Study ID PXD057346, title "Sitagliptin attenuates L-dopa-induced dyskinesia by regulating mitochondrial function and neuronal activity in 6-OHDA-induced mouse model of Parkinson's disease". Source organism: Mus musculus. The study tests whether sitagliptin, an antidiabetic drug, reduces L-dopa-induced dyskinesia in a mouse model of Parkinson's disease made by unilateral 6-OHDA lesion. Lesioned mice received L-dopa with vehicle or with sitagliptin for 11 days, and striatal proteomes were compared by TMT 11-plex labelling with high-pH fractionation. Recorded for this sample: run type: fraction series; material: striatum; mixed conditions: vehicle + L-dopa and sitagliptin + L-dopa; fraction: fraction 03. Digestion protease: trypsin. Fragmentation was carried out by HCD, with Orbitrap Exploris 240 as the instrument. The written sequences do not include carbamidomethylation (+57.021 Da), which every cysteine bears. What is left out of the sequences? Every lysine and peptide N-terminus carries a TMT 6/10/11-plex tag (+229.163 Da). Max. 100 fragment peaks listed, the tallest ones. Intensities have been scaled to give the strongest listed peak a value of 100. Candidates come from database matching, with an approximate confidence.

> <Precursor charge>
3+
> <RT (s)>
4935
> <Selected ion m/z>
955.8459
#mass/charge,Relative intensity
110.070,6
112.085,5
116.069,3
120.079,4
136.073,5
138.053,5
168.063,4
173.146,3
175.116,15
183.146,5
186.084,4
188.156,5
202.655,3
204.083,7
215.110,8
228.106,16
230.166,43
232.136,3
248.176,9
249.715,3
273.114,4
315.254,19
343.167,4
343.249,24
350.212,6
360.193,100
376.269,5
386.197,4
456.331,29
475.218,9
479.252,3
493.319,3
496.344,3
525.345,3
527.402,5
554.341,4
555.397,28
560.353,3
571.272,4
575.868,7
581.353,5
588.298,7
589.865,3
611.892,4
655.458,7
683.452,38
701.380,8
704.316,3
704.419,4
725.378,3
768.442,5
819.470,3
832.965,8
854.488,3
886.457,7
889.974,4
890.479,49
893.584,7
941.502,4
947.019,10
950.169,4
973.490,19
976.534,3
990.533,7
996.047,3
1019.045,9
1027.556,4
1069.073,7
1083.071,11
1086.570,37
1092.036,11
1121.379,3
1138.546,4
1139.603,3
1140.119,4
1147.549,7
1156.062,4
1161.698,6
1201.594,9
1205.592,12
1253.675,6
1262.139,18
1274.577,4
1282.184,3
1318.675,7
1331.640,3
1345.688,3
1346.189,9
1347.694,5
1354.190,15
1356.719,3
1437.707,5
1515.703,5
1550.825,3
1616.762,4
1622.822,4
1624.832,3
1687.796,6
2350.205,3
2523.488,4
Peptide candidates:
1) LLVQPIREATGQEDISGQLIN[+0.9840]GAGR	0.99
Modified residues: deamidation on N21; Calculated monoisotopic mass: 2864.5559 Da; Error: -14.0 ppm; Cleavages seen: 23 of 24; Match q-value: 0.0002; Order not fixed by the main ion series: P5-I6
Labelled peaks: immonium R-17 112.085, y1 175.116, internal-GQ 186.084, y2-17 215.110, whole tag 230.166, y2 232.136, internal-SGQ 273.114, a1 315.254, y4-17 343.167, b1 343.249, y4 360.193, internal-ISGQ 386.197, b2 456.331, y5 475.218, b7^2 525.345, a3 527.402, b3 555.397, y6-17 571.272, b8-17^2 581.353, y6 588.298, b8^2 589.865, a4 655.458, b4 683.452, y7 701.380, b11^2 704.419, b12^2 768.442, b13^2 832.965, y9 886.457, b14^2 890.479, b6 893.584, b15^2 947.019, parent-17^3 950.169, y10 973.490, b16^2 990.533, b17^2 1019.045, b18^2 1083.071, y11 1086.570, y21^2 1092.036, y22-17^2 1147.549, y22^2 1156.062, b8-17 1161.698, y12 1201.594, y23^2 1205.592, b21^2 1253.675, y24^2 1262.139, b22^2 1282.184, y15 1515.703, y16 1616.762, y17 1687.796